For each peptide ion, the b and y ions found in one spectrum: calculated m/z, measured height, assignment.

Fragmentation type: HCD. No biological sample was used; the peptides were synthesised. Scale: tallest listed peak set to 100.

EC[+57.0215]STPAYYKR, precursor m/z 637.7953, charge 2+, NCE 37
175.119[51.6] [y1]
290.081[10.6] [b2]
303.214[5.0] [y2]
350.692[1.9] [y5 2+]
377.113[2.3] [b3]
399.219[13.8] [y6 2+]
466.277[8.7] [y3]
629.341[14.6] [y4]
700.378[13.0] [y5]
797.430[100.0] [y6]
898.478[9.8] [y7]
985.510[37.2] [y8]
1145.541[2.0] [y9]

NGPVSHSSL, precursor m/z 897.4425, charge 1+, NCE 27
443.225[91.8] [y4]
530.257[95.0] [y5]
592.284[92.3] [b6]
679.316[100.0] [b7]
726.378[47.8] [y7]
766.348[45.5] [b8]
783.400[54.3] [y8]

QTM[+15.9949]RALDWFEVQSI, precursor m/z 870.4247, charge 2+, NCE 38
132.102[47.3] [y1]
219.134[23.3] [y2]
416.703[9.9] [b7 2+]
509.742[21.3] [b8 2+]
604.287[10.9] [b5]
717.371[13.2] [b6]
832.398[100.0] [b7]
1018.477[54.4] [b8]
1165.546[16.3] [b9]
1294.589[36.9] [b10]

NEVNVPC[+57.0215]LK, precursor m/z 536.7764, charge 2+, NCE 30
147.113[3.3] [y1]
244.093[54.7] [b2]
260.197[2.8] [y2]
343.161[21.0] [b3]
415.234[0.6] [y7 2+]
420.228[4.2] [y3]
457.204[6.1] [b4]
517.280[100.0] [y4]
556.273[5.3] [b5]
616.349[12.7] [y5]
730.392[52.3] [y6]
829.460[52.9] [y7]
958.503[1.9] [y8]

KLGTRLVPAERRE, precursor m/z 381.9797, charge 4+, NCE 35
148.060[0.2] [y1]
230.635[9.9] [y3 2+]
253.137[0.3] [y6 3+]
295.156[0.6] [y4 2+]
304.162[1.2] [y2]
330.675[0.3] [y5 2+]
375.888[0.7] [y9 3+]
379.201[7.8] [y6 2+]
384.758[0.7] [b7 2+]
407.919[0.5] [b11 3+]
409.570[1.1] [y10 3+]
428.577[33.1] [y11 3+]
428.735[2.9] [y7 2+]
460.263[3.0] [y3]
466.272[100.0] [y12 3+]
485.277[6.4] [y8 2+]
533.324[0.4] [b10 2+]
642.363[0.5] [y11 2+]
757.395[1.1] [y6]

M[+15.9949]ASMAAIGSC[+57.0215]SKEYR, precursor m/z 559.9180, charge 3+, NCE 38
175.119[16.2] [y1]
219.080[12.6] [b2]
298.164[1.3] [y4 2+]
306.112[36.1] [b3]
338.182[41.5] [y2]
341.680[1.9] [y5 2+]
421.695[9.3] [y6 2+]
465.211[13.5] [y7 2+]
467.225[16.6] [y3]
493.722[43.6] [y8 2+]
550.264[31.8] [y9 2+]
585.782[20.0] [y10 2+]
595.320[12.0] [y4]
621.301[22.0] [y11 2+]
682.352[24.7] [y5]
842.383[17.3] [y6]
929.415[20.4] [y7]
986.436[100.0] [y8]
1099.520[35.2] [y9]
1170.557[15.3] [y10]
1241.594[12.8] [y11]

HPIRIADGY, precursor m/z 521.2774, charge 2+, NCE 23
182.081[4.8] [y1]
235.119[16.4] [b2]
239.103[3.9] [y2]
344.716[4.5] [b6 2+]
348.203[0.9] [b3]
354.130[1.2] [y3]
402.230[25.6] [b7 2+]
430.741[4.8] [b8 2+]
452.748[88.8] [y8 2+]
504.304[0.7] [b4]
538.251[0.9] [y5]
617.388[1.1] [b5]
688.425[1.6] [b6]
694.352[3.6] [y6]
803.452[1.6] [b7]
807.436[17.4] [y7]
860.474[1.5] [b8]
904.489[100.0] [y8]

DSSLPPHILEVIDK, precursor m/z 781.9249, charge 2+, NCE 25
147.113[3.3] [y1]
203.066[1.0] [b2]
262.140[5.6] [y2]
290.098[9.1] [b3]
375.224[2.8] [y3]
403.182[4.7] [b4]
474.292[2.7] [y4]
483.785[3.3] [y8 2+]
500.235[1.2] [b5]
532.311[1.4] [y9 2+]
580.837[100.0] [y10 2+]
597.288[0.5] [b6]
603.335[1.1] [y5]
637.379[4.6] [y11 2+]
680.895[2.5] [y12 2+]
716.419[2.0] [y6]
724.411[7.8] [y13 2+]
734.347[0.6] [b7]
829.503[1.2] [y7]
847.431[1.6] [b8]
960.515[1.0] [b9]
966.562[2.7] [y8]
1063.615[9.1] [y9]
1089.557[2.4] [b10]
1160.667[52.5] [y10]
1188.626[3.4] [b11]
1301.710[4.4] [b12]
1360.783[0.8] [y12]
1416.737[3.4] [b13]

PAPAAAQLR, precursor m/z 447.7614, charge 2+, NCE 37
169.097[42.0] [b2]
175.119[13.4] [y1]
244.153[0.4] [y4 2+]
266.150[1.2] [b3]
288.203[3.6] [y2]
337.187[0.8] [b4]
363.716[18.7] [y7 2+]
399.235[4.1] [y8 2+]
408.224[0.4] [b5]
416.262[4.8] [y3]
487.299[18.0] [y4]
558.336[73.3] [y5]
629.373[100.0] [y6]
726.426[81.4] [y7]
797.463[16.8] [y8]

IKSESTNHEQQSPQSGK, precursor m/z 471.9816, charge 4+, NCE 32
147.113[4.3] [y1]
204.134[6.2] [y2]
242.186[14.0] [b2]
258.642[40.9] [y5 2+]
291.166[48.1] [y3]
419.225[12.5] [y4]
513.746[14.0] [b9 2+]
516.278[100.0] [y5]
577.775[43.2] [b10 2+]
603.310[11.6] [y6]
641.805[12.8] [b11 2+]
714.329[5.3] [y13 2+]

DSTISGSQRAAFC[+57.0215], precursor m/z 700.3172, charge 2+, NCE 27
179.048[46.6] [y1]
203.066[2.5] [b2]
304.114[21.7] [b3]
326.117[44.7] [y2]
397.154[3.5] [y3]
417.198[7.4] [b4]
448.706[0.6] [y8 2+]
466.725[0.6] [b9 2+]
492.222[2.4] [y9 2+]
502.244[1.6] [b10 2+]
504.230[6.2] [b5]
537.762[2.3] [b11 2+]
548.764[3.9] [y10 2+]
561.251[0.8] [b6]
599.288[1.6] [y11 2+]
611.297[1.2] [b12 2+]
624.292[7.8] [y5]
648.284[0.4] [b7]
752.351[7.2] [y6]
839.383[9.8] [y7]
896.404[39.9] [y8]
932.443[4.4] [b9]
983.436[100.0] [y9]
1003.480[6.3] [b10]
1074.517[27.3] [b11]
1096.520[11.2] [y10]
1197.568[1.7] [y11]
1221.586[15.8] [b12]

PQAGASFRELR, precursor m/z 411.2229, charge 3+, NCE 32
175.119[30.3] [y1]
226.119[20.6] [b2]
287.177[0.8] [y4 2+]
288.203[49.5] [y2]
297.156[2.4] [b3]
354.177[0.6] [b4]
360.711[2.5] [y5 2+]
404.227[4.5] [y6 2+]
417.246[7.5] [y3]
425.214[0.7] [b5]
439.746[3.4] [y7 2+]
468.257[24.6] [y8 2+]
472.733[0.5] [b9 2+]
503.775[100.0] [y9 2+]
512.246[0.4] [b6]
529.275[1.5] [b10 2+]
567.804[83.1] [y10 2+]
807.447[0.6] [y6]
815.416[0.2] [b8]
878.484[0.3] [y7]
935.506[1.4] [y8]
944.458[0.6] [b9]
1006.543[0.5] [y9]

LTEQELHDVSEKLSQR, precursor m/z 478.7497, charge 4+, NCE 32
175.119[15.6] [y1]
195.608[0.6] [y3 2+]
215.139[28.7] [b2]
252.150[5.9] [y4 2+]
303.178[8.4] [y2]
316.198[15.7] [y5 2+]
344.182[0.5] [b3]
380.719[4.7] [y6 2+]
390.210[74.8] [y3]
400.211[11.8] [y10 3+]
424.235[19.5] [y7 2+]
437.905[9.0] [y11 3+]
472.240[1.1] [b4]
473.769[32.9] [y8 2+]
480.920[4.0] [y12 3+]
483.730[0.7] [b8 2+]
503.294[83.8] [y4]
508.263[2.5] [b13 3+]
523.606[9.4] [y13 3+]
531.283[32.5] [y9 2+]
566.620[12.4] [y14 3+]
579.960[0.9] [b15 3+]
599.812[86.3] [y10 2+]
600.302[100.0] [y15 3+]
631.389[26.6] [y5]
656.354[37.6] [y11 2+]
720.876[40.8] [y12 2+]
760.431[12.0] [y6]
784.905[31.4] [y13 2+]
805.407[1.2] [b14 2+]
847.463[25.5] [y7]
849.426[7.0] [y14 2+]
946.532[13.4] [y8]
1061.559[16.1] [y9]
1152.553[0.7] [b10]
1198.617[4.0] [y10]
1311.702[0.8] [y11]

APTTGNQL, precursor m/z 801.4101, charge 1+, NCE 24
169.097[3.8] [b2]
260.160[7.9] [y2]
270.145[2.4] [b3]
371.193[18.1] [b4]
374.203[8.3] [y3]
428.214[15.3] [b5]
431.225[5.9] [y4]
532.273[44.9] [y5]
542.257[53.5] [b6]
633.320[25.8] [y6]
670.315[100.0] [b7]
730.373[29.1] [y7]